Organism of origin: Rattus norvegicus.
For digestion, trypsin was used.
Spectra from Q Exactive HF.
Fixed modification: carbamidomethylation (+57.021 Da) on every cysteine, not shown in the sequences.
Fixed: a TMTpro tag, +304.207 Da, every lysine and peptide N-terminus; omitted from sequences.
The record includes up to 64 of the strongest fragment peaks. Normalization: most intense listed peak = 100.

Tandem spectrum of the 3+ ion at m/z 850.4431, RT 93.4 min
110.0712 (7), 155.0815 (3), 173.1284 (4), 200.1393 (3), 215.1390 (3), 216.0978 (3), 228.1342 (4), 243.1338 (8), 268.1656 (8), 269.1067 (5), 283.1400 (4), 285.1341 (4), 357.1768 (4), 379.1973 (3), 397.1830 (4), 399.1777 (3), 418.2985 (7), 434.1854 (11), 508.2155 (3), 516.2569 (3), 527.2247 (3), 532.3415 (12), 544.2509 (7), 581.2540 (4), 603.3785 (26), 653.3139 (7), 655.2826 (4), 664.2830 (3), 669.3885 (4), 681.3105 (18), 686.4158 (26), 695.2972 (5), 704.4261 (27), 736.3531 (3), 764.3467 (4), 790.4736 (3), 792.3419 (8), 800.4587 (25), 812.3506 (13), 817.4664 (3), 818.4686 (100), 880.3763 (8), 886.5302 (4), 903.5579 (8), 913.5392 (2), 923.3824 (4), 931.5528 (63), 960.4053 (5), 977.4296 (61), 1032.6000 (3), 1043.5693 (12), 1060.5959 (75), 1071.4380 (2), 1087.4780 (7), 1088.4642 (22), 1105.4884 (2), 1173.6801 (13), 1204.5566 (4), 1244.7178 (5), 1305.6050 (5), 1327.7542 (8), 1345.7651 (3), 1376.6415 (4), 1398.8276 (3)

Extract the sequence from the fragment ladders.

The precursor at m/z 850.4431, charge 3+, has a neutral mass of 2548.307 Da.

y series (read from the C-terminus; start 19.018, water plus a proton):
y 434.1854: +415.1676 = residues not identified by this step
y 581.2540: +147.0686 = F
y 695.2972: +114.0432 = N
y 880.3763: +185.0791 = a gap that could be A + N, or G + Q
y 977.4296: +97.0533 = P
y 1105.4884: +128.0588 = Q
y 1204.5566: +99.0682 = V
y 1305.6050: +101.0484 = T
y 1376.6415: +71.0365 = A
From the final y ion to the full peptide (MH+): 1172.67 = residues not identified by this step

b ladder as read from the N-terminus, with a proton (1.007) as the base:
b1 418.2985: +417.2912 = L/I with the terminal +304.21
b2 532.3415: +114.0430 = N
b3 603.3785: +71.0370 = A
b4 704.4261: +101.0476 = T
b5 818.4686: +114.0425 = N
b6 931.5528: +113.0842 = L/I
b7 1060.5959: +129.0431 = E
b8 1173.6801: +113.0842 = L/I
b9 1244.7178: +71.0377 = A
b10 1345.7651: +101.0473 = T

So far the sequence reads LNATNLELATVQP<185.0791>NF<415.1676>, with masses in place of the unread parts. I and L are not distinguished.

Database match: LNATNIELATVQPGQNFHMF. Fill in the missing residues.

185.0791: GQ, 185.080 by calculation
415.1676: HMF, 415.168 by calculation
Peptide mass: 2548.307 Da (calculated).

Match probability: 99%
Fragment matches: y3 = 434.1854, y4 = 581.2540, y5 = 695.2972, y7 = 880.3763, y8 = 977.4296, y9 = 1105.4884, y10 = 1204.5566, y11 = 1305.6050, y12 = 1376.6415, b1 = 418.2985, b2 = 532.3415, b3 = 603.3785, b4 = 704.4261, b5 = 818.4686, b6 = 931.5528, b7 = 1060.5959, b8 = 1173.6801, b9 = 1244.7178, b10 = 1345.7651, y8-NH3 = 960.4053, y9-NH3 = 1088.4642, b4-H2O = 686.4158, b5-H2O = 800.4587, b6-H2O = 913.5392, b7-NH3 = 1043.5693, b10-H2O = 1327.7542, a5 = 790.4736, a6 = 903.5579, a7 = 1032.6000, int(PG) = 155.0815, int(NI-CO) = 200.1393, int(IE-CO) = 215.1390, int(TN) = 216.0978, int(NI) = 228.1342, int(IE) = 243.1338, int(HM) = 269.1067, int(QPG) = 283.1400, int(FH) = 285.1341, int(NIE) = 357.1768, int(PGQN) = 397.1830, int(NFH) = 399.1777, int(PGQNF) = 544.2509, int(PGQNFH) = 681.3105, imm. H = 110.0712